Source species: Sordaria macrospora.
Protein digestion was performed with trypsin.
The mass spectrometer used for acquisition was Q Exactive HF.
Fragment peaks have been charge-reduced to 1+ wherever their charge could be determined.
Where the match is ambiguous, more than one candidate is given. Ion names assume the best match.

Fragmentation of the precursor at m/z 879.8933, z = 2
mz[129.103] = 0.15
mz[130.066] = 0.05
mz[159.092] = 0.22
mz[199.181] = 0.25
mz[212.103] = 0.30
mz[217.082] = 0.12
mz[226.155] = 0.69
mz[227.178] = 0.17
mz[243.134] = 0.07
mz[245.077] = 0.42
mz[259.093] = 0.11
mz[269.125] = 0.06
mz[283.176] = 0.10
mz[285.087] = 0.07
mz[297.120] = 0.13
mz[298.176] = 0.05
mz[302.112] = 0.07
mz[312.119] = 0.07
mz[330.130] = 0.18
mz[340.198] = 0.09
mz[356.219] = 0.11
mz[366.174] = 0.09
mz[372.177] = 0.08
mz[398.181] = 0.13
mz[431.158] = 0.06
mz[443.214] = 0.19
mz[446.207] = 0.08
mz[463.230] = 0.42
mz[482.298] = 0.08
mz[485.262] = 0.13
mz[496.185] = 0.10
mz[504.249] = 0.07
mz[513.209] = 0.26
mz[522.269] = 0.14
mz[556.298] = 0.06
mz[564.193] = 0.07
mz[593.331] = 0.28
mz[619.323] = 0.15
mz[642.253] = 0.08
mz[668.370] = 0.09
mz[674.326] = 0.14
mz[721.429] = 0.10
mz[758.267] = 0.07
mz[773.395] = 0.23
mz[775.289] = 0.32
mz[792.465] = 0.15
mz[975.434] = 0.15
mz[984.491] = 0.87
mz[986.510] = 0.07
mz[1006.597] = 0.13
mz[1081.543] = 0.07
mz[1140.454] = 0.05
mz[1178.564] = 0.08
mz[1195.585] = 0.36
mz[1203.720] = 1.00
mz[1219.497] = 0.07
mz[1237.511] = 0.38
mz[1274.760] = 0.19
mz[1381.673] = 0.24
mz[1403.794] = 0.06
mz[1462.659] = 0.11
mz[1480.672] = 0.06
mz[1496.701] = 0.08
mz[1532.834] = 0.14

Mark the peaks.
imm(W) 159.092, a(3)+ 212.103, y(2)-H2O+ 245.077, a(4)+ 269.125, int GPK 283.176, b(4)+ 297.120, int GGPK 340.198, int PGPN 366.174, int PNW 398.181, int WDE 431.158, int PPGPN 463.230, int PNWD 513.209, b(6)+ 522.269, y(4)+ 564.193, b(7)+ 619.323, int PNWDE 642.253, y(6)-NH3+ 758.267, b(9)+ 773.395, y(6)+ 775.289, b(11)+ 984.491, b(12)+ 1081.543, y(10)+ 1140.454, b(13)-NH3+ 1178.564, b(13)+ 1195.585, y(11)-H2O+ 1219.497, y(11)+ 1237.511, b(14)+ 1381.673, y(13)+ 1462.659, b(15)+ 1496.701

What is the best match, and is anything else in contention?
- (pyro)-QAGGPKPPGPNPNWDED [0.99]